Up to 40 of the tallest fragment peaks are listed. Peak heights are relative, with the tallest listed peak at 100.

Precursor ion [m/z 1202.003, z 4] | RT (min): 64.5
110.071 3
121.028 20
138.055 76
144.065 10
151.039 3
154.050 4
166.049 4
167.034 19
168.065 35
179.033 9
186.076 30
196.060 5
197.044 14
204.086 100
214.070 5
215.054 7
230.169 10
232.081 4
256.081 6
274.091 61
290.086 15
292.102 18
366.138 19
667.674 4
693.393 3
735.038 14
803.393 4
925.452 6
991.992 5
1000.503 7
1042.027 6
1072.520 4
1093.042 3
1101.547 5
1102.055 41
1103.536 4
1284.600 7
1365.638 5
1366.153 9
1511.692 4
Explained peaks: none made
Top candidate: unknown
Measured neutral mass: 4803.983 Da

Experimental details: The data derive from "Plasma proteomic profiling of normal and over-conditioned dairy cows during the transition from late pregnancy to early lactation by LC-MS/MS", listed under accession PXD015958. Species: Bos taurus. Recorded for this sample: strain: Holstein; material: blood plasma. Proteins were cut into peptides with trypsin. What were the spectra measured on? Q Exactive Plus.